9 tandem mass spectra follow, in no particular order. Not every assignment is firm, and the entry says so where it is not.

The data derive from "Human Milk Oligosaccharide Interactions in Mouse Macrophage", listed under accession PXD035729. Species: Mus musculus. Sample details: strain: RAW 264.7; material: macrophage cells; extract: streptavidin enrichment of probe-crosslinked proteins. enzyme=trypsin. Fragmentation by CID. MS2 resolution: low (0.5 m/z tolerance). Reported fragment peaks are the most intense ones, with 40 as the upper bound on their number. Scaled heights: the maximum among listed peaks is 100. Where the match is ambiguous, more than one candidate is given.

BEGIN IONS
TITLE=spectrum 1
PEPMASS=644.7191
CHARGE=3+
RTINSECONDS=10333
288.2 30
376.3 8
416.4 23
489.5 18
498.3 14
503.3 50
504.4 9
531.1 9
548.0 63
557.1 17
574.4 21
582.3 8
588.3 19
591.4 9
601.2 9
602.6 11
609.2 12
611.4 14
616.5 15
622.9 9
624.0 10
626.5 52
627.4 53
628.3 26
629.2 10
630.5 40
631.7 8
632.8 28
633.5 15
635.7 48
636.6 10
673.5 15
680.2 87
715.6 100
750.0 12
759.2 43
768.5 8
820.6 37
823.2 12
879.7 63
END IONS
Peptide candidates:
- [TMT6plex]-QLLAIASSVFVASQLR [probable]
Theoretical neutral mass: 1931.1407 Da
Share of listed intensity explained: 55%
From protein: Propionyl-CoA carboxylase alpha chain, mitochondrial (Pcca, Q91ZA3)
Species: Mus musculus
Peak labels: 288.2 [y2]; 416.4 [y3]; 498.3 [b8-H2O++]; 503.3 [y4]; 504.4 [y4 isotope]; 557.1 [b9++]; 574.4 [y5]; 630.5 [b10++]; 673.5 [y6]; 680.2 [b11++]; 715.6 [b12++]; 750.0 [b13-H2O++]; 759.2 [b13++]; 768.5 [b5]; 820.6 [y7]; 823.2 [b14++]; 879.7 [b15++]

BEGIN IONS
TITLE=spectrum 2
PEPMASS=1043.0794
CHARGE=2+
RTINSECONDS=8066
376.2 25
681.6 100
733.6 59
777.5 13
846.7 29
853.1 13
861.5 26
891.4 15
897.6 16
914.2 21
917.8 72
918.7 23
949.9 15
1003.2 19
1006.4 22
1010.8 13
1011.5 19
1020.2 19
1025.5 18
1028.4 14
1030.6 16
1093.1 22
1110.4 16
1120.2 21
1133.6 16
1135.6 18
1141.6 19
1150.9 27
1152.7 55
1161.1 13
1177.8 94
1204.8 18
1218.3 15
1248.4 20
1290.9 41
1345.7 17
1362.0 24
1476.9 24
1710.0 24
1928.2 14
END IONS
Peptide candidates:
- SYLNMDAIMEAIK[TMT6plex]K[TMT6plex] [confident]
Theoretical neutral mass: 2084.1416 Da
Share of listed intensity explained: 53%
From protein: Propionyl-CoA carboxylase alpha chain, mitochondrial (Pcca, Q91ZA3)
Species: Mus musculus
Peak labels: 376.2 [y1]; 681.6 [y8++]; 733.6 [y2]; 777.5 [b7-H2O]; 846.7 [y3]; 861.5 [y11++]; 891.4 [b8-NH3]; 917.8 [y4]; 918.7 [y4 isotope]; 1177.8 [y6]; 1290.9 [y7]; 1362.0 [y8]; 1476.9 [y9]; 1710.0 [b13]

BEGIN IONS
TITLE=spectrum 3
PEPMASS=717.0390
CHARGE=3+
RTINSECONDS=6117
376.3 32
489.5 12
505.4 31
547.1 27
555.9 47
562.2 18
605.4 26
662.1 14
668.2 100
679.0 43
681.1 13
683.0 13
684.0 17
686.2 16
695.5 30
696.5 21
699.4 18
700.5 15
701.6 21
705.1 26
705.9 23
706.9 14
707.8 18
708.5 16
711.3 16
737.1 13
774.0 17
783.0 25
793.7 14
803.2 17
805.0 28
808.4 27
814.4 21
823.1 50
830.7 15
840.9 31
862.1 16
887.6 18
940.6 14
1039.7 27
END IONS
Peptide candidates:
- LISLSAQNLVDC[Carbamidomethyl]SNEEK[TMT6plex] [likely]
Peak labels: 376.3 [y1]; 505.4 [y2]; 555.9 [y7++]; 605.4 [y8++]; 662.1 [y9++]; 695.5 [b7-H2O]; 701.6 [b13++]; 711.3 [prec-H2O+++]; 783.0 [y11++]; 823.1 [b15++]; 862.1 [y13++]; 887.6 [b16++]; 940.6 [b9]; 1039.7 [b10]

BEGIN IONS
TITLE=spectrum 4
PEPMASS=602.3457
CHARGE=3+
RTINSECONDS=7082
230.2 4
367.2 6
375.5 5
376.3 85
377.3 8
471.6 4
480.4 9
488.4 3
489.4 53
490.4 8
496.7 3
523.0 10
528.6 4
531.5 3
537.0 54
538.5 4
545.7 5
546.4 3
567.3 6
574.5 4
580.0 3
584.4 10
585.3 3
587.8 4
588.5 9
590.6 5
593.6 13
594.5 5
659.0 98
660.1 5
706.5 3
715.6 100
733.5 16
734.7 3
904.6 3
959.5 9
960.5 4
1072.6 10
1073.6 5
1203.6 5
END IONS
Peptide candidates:
- [TMT6plex]-SASQNEIEDLIK[TMT6plex] [unlikely]
Peak labels: 376.3 [y1]; 377.3 [y1 isotope]; 480.4 [b7++ or y6++]; 489.4 [y2]; 490.4 [y2 isotope]; 584.4 [y3-H2O]; 593.6 [b9-H2O++ or y8-NH3++]; 659.0 [b10++]; 706.5 [b11-H2O++]; 715.6 [b11++]; 959.5 [b7]; 960.5 [b7 isotope]; 1203.6 [b9]

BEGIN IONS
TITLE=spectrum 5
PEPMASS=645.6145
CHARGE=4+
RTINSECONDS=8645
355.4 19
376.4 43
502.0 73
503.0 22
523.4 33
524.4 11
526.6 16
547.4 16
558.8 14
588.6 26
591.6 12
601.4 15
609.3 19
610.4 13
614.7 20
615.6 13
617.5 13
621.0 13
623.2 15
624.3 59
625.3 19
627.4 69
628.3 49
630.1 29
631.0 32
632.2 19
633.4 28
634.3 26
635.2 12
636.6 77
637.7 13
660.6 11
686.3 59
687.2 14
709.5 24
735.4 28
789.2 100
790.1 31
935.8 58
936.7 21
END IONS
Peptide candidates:
- [TMT6plex]-EFK[TMT6plex]DPLMQEPPVWFK[TMT6plex] as its M+1 isotope [possible]
Peak labels: 355.4 [y3++]; 376.4 [y1]; 502.0 [y6++]; 523.4 [y2]; 524.4 [y2 isotope]; 660.6 [b7++]; 709.5 [y3]; 789.2 [b9++]; 935.8 [b12++]

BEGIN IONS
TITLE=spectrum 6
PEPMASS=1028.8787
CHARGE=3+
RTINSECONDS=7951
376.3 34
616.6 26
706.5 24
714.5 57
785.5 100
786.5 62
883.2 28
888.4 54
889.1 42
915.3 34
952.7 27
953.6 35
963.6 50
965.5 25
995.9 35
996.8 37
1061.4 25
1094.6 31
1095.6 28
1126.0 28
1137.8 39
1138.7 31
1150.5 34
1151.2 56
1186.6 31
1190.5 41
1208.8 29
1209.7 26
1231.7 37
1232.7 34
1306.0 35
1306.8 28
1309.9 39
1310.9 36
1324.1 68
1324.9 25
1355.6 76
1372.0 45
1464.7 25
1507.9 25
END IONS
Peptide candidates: unassigned

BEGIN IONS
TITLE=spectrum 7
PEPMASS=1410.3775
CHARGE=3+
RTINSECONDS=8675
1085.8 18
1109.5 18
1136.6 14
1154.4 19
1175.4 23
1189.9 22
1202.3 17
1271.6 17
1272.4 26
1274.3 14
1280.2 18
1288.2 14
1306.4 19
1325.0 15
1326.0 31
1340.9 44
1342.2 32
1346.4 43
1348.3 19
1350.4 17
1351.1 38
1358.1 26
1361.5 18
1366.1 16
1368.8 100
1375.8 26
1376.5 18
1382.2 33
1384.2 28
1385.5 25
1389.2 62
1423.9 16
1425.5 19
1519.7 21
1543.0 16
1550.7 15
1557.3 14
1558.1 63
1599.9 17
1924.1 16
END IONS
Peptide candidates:
- [TMT6plex]-AVRGN[Deamidated]DGRPTQLPNEVDAAFPLERPDWDYTTQRGR as its M+1 isotope [unlikely]
- [TMT6plex]-AVRGNDGRPTQLPN[Deamidated]EVDAAFPLERPDWDYTTQRGR as its M+1 isotope [unlikely]
- [TMT6plex]-AVRGNDGRPTQ[Deamidated]LPNEVDAAFPLERPDWDYTTQRGR as its M+1 isotope [unlikely]
- [TMT6plex]-AVRGNDGRPTQLPNEVDAAFPLERPDWDYTTQ[Deamidated]RGR as its M+1 isotope [unlikely]
Peak labels for the leading candidate: 1136.6 [b9-NH3]; 1423.9 [y24++]; 1550.7 [y12]

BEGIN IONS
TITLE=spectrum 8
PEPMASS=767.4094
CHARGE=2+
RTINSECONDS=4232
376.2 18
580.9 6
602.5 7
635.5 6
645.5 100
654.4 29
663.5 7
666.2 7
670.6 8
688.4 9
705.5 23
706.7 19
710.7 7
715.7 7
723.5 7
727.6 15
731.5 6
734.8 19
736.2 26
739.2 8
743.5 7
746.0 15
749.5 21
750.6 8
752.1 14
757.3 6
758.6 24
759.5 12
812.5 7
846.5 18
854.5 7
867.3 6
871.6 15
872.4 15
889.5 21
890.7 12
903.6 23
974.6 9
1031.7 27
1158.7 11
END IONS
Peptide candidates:
- LLFEGAGSNPGDK[TMT6plex] [confident]
Theoretical neutral mass: 1532.8038 Da
Share of listed intensity explained: 58%
From protein: V-type proton ATPase subunit d 1 (Atp6v0d1, P51863)
Species: Mus musculus
Peak labels: 376.2 [y1]; 580.9 [y10++]; 645.5 [y4]; 654.4 [y11++]; 670.6 [b7-H2O]; 688.4 [b7]; 758.6 [prec-H2O++]; 759.5 [y5]; 846.5 [y6]; 871.6 [b9-H2O]; 872.4 [b9-NH3]; 889.5 [b9]; 890.7 [b9 isotope]; 903.6 [y7]; 974.6 [y8]; 1031.7 [y9]; 1158.7 [b12]

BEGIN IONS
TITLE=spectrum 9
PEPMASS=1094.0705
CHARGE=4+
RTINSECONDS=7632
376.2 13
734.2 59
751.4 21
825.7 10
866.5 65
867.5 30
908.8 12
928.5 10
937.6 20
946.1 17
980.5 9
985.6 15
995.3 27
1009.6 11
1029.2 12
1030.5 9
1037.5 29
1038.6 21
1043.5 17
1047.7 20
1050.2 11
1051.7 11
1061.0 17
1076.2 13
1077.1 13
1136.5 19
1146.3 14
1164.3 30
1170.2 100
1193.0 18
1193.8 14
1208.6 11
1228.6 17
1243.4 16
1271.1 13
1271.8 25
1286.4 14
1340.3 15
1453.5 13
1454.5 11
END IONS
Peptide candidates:
- [TMT6plex]-SGVYDDPSC[Carbamidomethyl]TGNVNHGVLVVGYGTLDGK[TMT6plex]DYWLVK[TMT6plex] as its M+1 isotope [likely]
Peak labels: 376.2 [y1]; 734.2 [y8++]; 751.4 [b5]; 866.5 [b6]; 867.5 [b6 isotope]; 937.6 [y5]; 995.3 [b17++]; 1051.7 [b18++]; 1146.3 [b29+++]; 1193.0 [y17++]; 1271.1 [y19++]